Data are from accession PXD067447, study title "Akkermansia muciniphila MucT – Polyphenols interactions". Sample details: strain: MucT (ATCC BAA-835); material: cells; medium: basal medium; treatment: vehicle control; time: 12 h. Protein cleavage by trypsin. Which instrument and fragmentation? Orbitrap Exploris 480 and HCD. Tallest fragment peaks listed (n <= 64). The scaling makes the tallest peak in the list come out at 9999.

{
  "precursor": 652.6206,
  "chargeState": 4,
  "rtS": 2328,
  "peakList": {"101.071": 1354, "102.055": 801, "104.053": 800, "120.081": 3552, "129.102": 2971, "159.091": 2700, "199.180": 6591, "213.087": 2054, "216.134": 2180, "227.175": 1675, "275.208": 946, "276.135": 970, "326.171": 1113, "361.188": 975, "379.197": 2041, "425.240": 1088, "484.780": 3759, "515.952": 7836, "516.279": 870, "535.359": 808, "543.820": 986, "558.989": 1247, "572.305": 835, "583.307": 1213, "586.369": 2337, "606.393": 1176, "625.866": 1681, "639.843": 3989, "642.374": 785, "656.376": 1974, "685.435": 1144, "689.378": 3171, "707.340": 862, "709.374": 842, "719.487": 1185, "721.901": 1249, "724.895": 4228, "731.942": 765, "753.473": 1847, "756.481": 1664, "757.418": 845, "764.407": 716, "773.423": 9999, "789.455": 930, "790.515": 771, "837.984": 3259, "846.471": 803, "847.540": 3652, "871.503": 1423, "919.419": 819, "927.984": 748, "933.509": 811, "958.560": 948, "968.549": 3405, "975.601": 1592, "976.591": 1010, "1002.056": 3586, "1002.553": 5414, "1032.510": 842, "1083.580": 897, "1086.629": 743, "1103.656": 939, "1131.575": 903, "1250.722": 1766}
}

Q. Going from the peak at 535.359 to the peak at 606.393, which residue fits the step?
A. The gap comes to 71.034. The residue that fits is alanine (A), residue mass 71.037.

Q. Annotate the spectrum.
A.
- y2, 275.208
- y4, 535.359
- y5, 606.393
- y6, 719.487
- y7, 790.515
- y8, 847.540
- y9, 975.601
- y10, 1103.656
- y11, 1250.722
- y11²⁺, 625.866
- y13²⁺, 731.942
- y14²⁺, 789.455
- y15²⁺, 837.984
- y15³⁺, 558.989
- y19²⁺, 1002.056
- y20²⁺, 1083.580
- b2, 227.175
- b8, 846.471
- b9, 933.509
- y1-H2O, 129.102
- y9-NH3, 958.560
- y10-NH3, 1086.629
- y10-NH3²⁺, 543.820
- a2, 199.180
- internal-PDL, 326.171
- internal-SKY-H2O, 361.188
- internal-SKY, 379.197
- internal-PDLV, 425.240
- internal-PDLVF, 572.305
- imm Q, 101.071
- imm F, 120.081
- y19²⁺ M+1, 1002.553

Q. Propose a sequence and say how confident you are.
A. LISKYPGSSPDLVFQQGALAFLKK
Probability correct: 99%
Probably mixed in: VRVLDGIKMEAVMAEPDAVNALIR (4+, m/z 653.36): y5 586.369, y6 685.435, y8 871.503, y9 968.549